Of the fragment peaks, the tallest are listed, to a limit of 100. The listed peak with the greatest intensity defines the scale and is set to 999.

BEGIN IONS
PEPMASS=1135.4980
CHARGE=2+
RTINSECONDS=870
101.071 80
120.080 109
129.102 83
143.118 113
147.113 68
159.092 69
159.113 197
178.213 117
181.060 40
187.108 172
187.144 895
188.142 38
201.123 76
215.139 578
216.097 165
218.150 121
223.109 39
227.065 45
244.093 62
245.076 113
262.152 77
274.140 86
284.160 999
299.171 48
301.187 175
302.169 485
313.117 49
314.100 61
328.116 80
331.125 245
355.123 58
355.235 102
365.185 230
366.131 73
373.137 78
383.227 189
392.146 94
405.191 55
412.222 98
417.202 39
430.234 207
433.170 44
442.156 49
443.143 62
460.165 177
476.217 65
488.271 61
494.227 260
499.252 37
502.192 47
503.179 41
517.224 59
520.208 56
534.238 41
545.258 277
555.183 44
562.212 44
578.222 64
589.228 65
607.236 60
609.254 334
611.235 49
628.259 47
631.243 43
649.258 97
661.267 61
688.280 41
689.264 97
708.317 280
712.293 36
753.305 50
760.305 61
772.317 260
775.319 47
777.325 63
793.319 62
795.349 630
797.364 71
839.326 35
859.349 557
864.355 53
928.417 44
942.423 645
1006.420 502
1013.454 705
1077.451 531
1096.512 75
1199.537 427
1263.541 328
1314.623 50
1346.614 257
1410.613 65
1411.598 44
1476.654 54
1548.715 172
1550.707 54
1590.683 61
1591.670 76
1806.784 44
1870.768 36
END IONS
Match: TLSVSQDEFWAFSYDEM[Oxidation]AK (confident, 99%)
Formula: C102H144N22O35S
Theoretical neutral mass: 2268.9885 Da
Intensity explained: 77%
Bonds covered: 14 of 18
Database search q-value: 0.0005
Measured neutral mass: 2268.981 Da
Stretches of unproven order: T1-L2, V4-S5, Q6-E8
Annotation: 101.07 [Q immonium] | 120.08 [F immonium] | 129.10 [y1-H2O] | 147.11 [y1] | 159.09 [W immonium] | 159.11 [SV-CO internal] | 187.11 [SV internal] | 187.14 [a2] | 201.12 [y2-NH3] | 215.14 [b2] | 216.10 [SQ internal] | 218.15 [y2] | 227.07 [DE-H2O internal] | 244.09 [QD internal] | 245.08 [DE internal] | 274.14 [SVS internal] | 284.16 [b3-H2O] | 301.19 [y3-CH4SO] | 302.17 [b3] | 313.12 [SQD-H2O internal] | 331.13 [SQD internal] | 355.12 [QDE-H2O internal] | 365.19 [y3] | 366.13 [SYD internal] | 373.14 [QDE internal] | 383.23 [b4-H2O] | 392.15 [DEF internal] | 405.19 [FWA internal] | 460.17 [SQDE internal] | 476.22 [y4-H2O] | 488.27 [b5] | 494.23 [y4] | 534.24 [EFWA internal] | 545.26 [y5-CH4SO] | 578.22 [DEFW internal] | 609.25 [y5] | 708.32 [y6-CH4SO] | 772.32 [y6] | 795.35 [y7-CH4SO] | 859.35 [y7] | 942.42 [y8-CH4SO] | 1006.42 [y8] | 1013.45 [y9-CH4SO] | 1077.45 [y9] | 1199.54 [y10-CH4SO] | 1263.54 [y10] | 1410.61 [y11] | 1590.68 [y13-CH4SO]

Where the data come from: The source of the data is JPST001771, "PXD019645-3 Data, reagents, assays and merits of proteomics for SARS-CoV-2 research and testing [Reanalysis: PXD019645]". Recorded for this sample: material: cells. Proteolysis was carried out with trypsin. The experiment used Orbitrap Fusion Lumos as its mass spectrometer.